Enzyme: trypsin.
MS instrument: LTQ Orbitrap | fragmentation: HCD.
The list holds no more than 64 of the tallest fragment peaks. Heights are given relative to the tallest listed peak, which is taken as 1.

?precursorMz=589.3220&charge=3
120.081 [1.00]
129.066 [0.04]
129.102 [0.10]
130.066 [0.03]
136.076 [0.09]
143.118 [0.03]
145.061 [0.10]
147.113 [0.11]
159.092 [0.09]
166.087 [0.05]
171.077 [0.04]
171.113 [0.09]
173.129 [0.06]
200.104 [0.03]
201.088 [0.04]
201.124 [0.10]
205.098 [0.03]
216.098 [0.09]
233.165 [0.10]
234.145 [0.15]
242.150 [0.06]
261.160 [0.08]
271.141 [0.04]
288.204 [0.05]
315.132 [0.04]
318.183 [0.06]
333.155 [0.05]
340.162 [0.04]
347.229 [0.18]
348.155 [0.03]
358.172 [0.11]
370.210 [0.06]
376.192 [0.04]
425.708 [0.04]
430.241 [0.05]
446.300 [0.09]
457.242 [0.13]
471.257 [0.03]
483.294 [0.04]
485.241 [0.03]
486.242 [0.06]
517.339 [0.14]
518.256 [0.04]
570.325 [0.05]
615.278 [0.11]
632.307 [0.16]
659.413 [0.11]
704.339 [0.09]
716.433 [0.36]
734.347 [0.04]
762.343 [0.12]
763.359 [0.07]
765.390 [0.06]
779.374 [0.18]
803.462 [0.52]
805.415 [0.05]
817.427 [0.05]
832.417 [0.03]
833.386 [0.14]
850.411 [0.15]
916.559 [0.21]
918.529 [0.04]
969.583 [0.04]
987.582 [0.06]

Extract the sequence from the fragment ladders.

Since the precursor at m/z 589.3220 has charge 3+, its neutral mass is 1764.944 Da.

y ions in order from the C-terminus, measured from water plus a proton (19.018):
y1 147.113: +128.095 = K
y2 234.145: +87.032 = S
y3 347.229: +113.084 = L/I
y4 446.300: +99.071 = V
y5 517.339: +71.039 = A
y7 659.413: +142.074 = perhaps A + A
y8 716.433: +57.020 = G
y9 803.462: +87.029 = S
y10 916.559: +113.097 = L/I
y11 987.582: +71.023 = A
How far from the last y ion to MH+? 778.37 = a gap, not read here

b ladder, starting at 1.007 for a proton, read from the N-terminus:
b2 171.113: +170.106 = possibly A + V, or G + L/I
b3 318.183: +147.070 = F
b5 518.256: +200.073 = possibly A + E
b6 632.307: +114.051 = N
b7 779.374: +147.067 = F
b8 850.411: +71.037 = A

The steps fix <gap 170.106>F<gap 200.073>NFALSG<gap 142.074>AVLSK, where a mass stands for residues that they leave open. L = Leu or Ile.

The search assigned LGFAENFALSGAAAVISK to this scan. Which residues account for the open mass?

The gap of 170.106 is LG, calculated 170.106.
The gap of 200.073 is AE, calculated 200.080.
The gap of 142.074 is AA, calculated 142.074.
Total: 1764.941 Da calculated, 1764.944 Da from the precursor.

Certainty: 99%
Interpreted peaks: Imm-F at 120.081, GA internal at 129.066, y(1)-H2O at 129.102, a(2) at 143.118, SG internal at 145.061, y(1) at 147.113, b(2) at 171.113, LS-CO internal at 173.129, GAA internal at 200.104, AE internal at 201.088, LS internal at 201.124, GF internal at 205.098, SGA internal at 216.098, y(2) at 234.145, AAV internal at 242.150, GAAA internal at 271.141, AEN internal at 315.132, b(3) at 318.183, NFA internal at 333.155, y(3) at 347.229, FAE internal at 348.155, y(4) at 446.300, y(5) at 517.339, b(5) at 518.256, b(6)-NH3 at 615.278, b(6) at 632.307, y(7) at 659.413, y(8) at 716.433, b(7)-NH3 at 762.343, b(7) at 779.374, y(9) at 803.462, b(8)-NH3 at 833.386, b(8) at 850.411, y(10) at 916.559, y(11)-H2O at 969.583, y(11) at 987.582